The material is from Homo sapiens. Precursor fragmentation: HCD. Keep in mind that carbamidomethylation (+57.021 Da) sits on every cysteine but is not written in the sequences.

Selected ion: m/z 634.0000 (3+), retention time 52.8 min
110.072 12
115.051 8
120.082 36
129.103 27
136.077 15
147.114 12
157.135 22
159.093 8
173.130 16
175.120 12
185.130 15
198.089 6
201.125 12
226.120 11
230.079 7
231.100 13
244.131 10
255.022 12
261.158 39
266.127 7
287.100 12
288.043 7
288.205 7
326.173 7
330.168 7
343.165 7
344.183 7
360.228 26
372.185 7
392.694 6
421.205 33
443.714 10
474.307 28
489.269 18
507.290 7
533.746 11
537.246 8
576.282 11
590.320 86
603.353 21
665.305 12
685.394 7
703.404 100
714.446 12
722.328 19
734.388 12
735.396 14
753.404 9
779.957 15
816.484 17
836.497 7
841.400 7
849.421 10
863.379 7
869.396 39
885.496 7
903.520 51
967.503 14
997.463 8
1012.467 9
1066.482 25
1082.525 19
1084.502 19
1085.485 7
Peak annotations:
110.072  imm H
120.082  imm F
129.103  y1-H2O
147.114  y1
173.130  internal SL-CO
201.125  internal SL
231.100  internal TE
244.131  y2-NH3
261.158  y2
326.173  internal LTE-H2O
330.168  a3
343.165  internal EVN
344.183  internal LTE
360.228  y3
489.269  y4
507.290  y9-H2O++
590.320  y5
685.394  y6-H2O
703.404  y6
816.484  y7
903.520  y8
Ranked matches:
1. EDIHRAFQSLLTEVNK (prob. 90%)
PTMs: none | Elemental formula: C83H134N24O27 | Calculated monoisotopic mass: 1898.9850 Da | Precursor error: -3.6 ppm | Backbone bonds with an ion: 8 of 15 | Measured neutral mass: 1898.978 Da | Residues whose order the peaks leave open: E1-Q8